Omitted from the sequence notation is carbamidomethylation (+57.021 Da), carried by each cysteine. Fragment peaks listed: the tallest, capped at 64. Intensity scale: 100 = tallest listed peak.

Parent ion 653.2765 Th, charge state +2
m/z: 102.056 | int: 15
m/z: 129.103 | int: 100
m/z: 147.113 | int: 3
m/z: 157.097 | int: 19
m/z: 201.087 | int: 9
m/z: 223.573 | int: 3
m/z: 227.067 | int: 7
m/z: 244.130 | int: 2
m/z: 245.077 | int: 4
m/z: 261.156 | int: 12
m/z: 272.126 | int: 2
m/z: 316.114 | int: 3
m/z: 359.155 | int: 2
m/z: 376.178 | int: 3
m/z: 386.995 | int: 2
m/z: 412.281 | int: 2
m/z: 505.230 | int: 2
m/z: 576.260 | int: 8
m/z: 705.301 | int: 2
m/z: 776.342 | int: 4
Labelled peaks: 129.10 is a2, 157.10 is b2, 102.06 is imm(E), 261.16 is y2, 201.09 is int EA, 576.26 is y5, 227.07 is int ED-H2O, 245.08 is int ED, 776.34 is y7, 316.11 is int DEA, 147.11 is y1, 376.18 is y3, 505.23 is y4, 705.30 is y6, 272.13 is int AEA, 359.16 is y3-NH3, 244.13 is y2-NH3
Suggested sequence: GVEDEAEAEDNK
P(correct): 99%
Monoisotopic mass: 1304.5368 Da; Intensity explained: 97%; Cleavages seen: 8 of 11; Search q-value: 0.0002; Source protein: PRO11 (pro11, A0A8S8ZGG8); Location: 109-120; Protein's organism: Sordaria macrospora; Precursor neutral mass: 1304.538 Da; Residues whose order the peaks leave open: G1-V2, E3-E5

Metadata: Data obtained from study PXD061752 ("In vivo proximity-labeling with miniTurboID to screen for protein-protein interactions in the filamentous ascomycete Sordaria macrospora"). Organism of origin: Sordaria macrospora. Conditions of this sample: material: mycelium, biotin affinity-enriched proteins; medium: Biomalt maize medium. Proteins were subjected to digestion with trypsin. Spectrometer: Q Exactive HF. Peaks come from MaxQuant's processed lists, in which most multiply charged fragments are given as 1+.